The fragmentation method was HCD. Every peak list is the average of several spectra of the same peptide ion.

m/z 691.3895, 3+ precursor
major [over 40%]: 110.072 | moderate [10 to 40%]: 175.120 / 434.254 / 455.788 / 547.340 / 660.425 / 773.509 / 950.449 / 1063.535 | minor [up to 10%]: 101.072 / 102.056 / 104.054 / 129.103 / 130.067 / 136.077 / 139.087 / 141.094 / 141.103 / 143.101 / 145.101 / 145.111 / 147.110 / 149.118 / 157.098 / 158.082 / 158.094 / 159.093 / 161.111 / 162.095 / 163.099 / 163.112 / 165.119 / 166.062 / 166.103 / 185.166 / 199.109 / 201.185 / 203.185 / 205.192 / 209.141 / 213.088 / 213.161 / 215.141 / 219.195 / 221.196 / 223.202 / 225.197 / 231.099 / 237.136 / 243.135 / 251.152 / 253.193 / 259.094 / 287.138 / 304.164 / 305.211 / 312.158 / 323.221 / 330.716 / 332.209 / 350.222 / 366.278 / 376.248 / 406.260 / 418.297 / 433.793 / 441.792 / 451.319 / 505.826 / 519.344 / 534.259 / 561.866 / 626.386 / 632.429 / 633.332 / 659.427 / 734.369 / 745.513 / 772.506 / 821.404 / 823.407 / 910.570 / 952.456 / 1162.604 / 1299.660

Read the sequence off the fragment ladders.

Neutral precursor mass: 2071.147 Da, from m/z 691.3895 at charge 3+.

Stepping through the y ions from the C-terminus, beginning from water plus a proton (19.018):
y1 175.120: +156.102 = R
y2 304.164: +129.044 = E
y4 534.259: +230.095 = a gap, perhaps E + T, or M + V
y5 633.332: +99.073 = V
y6 734.369: +101.037 = T
y7 821.404: +87.035 = S
y8 950.449: +129.045 = E
y9 1063.535: +113.086 = L/I
y10 1162.604: +99.069 = V
y11 1299.660: +137.056 = H
The whole peptide (MH+) lies 772.49 above the last y ion, matching unidentified residues

b-ion series, N-terminus onward, starting at 1.007 (a proton):
b1 434.254: +433.247 = E with the terminal +304.21
b2 547.340: +113.086 = L/I
b3 660.425: +113.085 = L/I
b4 773.509: +113.084 = L/I
b5 910.570: +137.061 = H

Sequence with mass gaps: (+304.21)-ELLLHVLESTV[230.095 Da]ER. L = Leu or Ile.

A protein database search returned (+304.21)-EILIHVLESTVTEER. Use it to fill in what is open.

230.095 Da is TE, whose residues add up to 230.090.
Calculated mass 2071.147 Da; observed 2071.147 Da.

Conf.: 0.99
Assigned peaks: Imm-H at 110.07 | b4 at 773.51 | b3 at 660.43 | y9 at 1063.54 | b5++ at 455.79 | b2 at 547.34 | b1 at 434.25 | y1 at 175.12 | y8 at 950.45 | y10 at 1162.60 | y7 at 821.40 | y2 at 304.16 | int HV-CO at 209.14 | int HV at 237.14 | cleaved tag at 305.21 | int EE at 259.09 | Imm-E at 102.06 | y6 at 734.37 | y11 at 1299.66 | a3 at 632.43 | int LE at 243.14 | int VL-CO at 185.17 | y5 at 633.33 | a4 at 745.51 | a2 at 519.34 | y4 at 534.26 | y1-NH3 at 158.09 | int IH at 251.15 | int LE-CO at 215.14 | y2-NH3 at 287.14 | b8++ at 626.39 | b5 at 910.57 | int TE at 231.10 | int VL at 213.16 | int IHV at 350.22 | int TE-H2O at 213.09 | b7++ at 561.87 | a1 at 406.26